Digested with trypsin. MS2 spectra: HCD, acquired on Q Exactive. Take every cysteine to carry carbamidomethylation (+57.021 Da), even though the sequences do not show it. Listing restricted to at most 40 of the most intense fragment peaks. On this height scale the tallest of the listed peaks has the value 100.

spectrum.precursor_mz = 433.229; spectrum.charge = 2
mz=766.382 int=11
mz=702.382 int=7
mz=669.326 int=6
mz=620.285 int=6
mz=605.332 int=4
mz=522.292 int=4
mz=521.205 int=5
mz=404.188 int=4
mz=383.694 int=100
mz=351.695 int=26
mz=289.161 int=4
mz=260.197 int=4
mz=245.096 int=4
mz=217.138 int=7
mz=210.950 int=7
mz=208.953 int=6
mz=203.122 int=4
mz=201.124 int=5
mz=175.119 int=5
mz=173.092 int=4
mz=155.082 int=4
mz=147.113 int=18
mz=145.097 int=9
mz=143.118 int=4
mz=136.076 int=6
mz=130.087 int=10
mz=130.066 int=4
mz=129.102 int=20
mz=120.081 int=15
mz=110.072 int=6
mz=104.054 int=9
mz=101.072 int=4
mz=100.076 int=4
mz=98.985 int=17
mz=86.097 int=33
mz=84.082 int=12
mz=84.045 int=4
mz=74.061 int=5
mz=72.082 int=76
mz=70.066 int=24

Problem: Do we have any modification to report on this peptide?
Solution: Yes, it bears oxidation on M3.

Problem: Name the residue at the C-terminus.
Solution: The residue is lysine (K).

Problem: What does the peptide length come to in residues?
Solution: 7 residues.

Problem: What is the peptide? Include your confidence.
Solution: VPM(ox)EFVK
Est. probability: 99%

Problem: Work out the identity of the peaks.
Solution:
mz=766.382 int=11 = y6+
mz=702.382 int=7 = y6-CH4SO+
mz=669.326 int=6 = y5+
mz=620.285 int=6 = n/a
mz=605.332 int=4 = y5-CH4SO+
mz=522.292 int=4 = y4+
mz=521.205 int=5 = internal PM(ox)EF
mz=404.188 int=4 = n/a
mz=383.694 int=100 = y6++
mz=351.695 int=26 = y6-CH4SO++
mz=289.161 int=4 = n/a
mz=260.197 int=4 = n/a
mz=245.096 int=4 = internal PM(ox)
mz=217.138 int=7 = n/a
mz=210.950 int=7 = n/a
mz=208.953 int=6 = n/a
mz=203.122 int=4 = n/a
mz=201.124 int=5 = n/a
mz=175.119 int=5 = n/a
mz=173.092 int=4 = n/a
mz=155.082 int=4 = n/a
mz=147.113 int=18 = y1+
mz=145.097 int=9 = n/a
mz=143.118 int=4 = n/a
mz=136.076 int=6 = n/a
mz=130.087 int=10 = y1-NH3+
mz=130.066 int=4 = n/a
mz=129.102 int=20 = y1-H2O+
mz=120.081 int=15 = immonium F
mz=110.072 int=6 = n/a
mz=104.054 int=9 = immonium M
mz=101.072 int=4 = n/a
mz=100.076 int=4 = n/a
mz=98.985 int=17 = n/a
mz=86.097 int=33 = n/a
mz=84.082 int=12 = immonium K-NH3
mz=84.045 int=4 = immonium E-H2O
mz=74.061 int=5 = n/a
mz=72.082 int=76 = immonium V
mz=70.066 int=24 = immonium P

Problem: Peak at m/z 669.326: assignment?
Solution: The identity of the m/z 669.326 peak is y5+: the last 5 residues (MEFVK), charge 1+.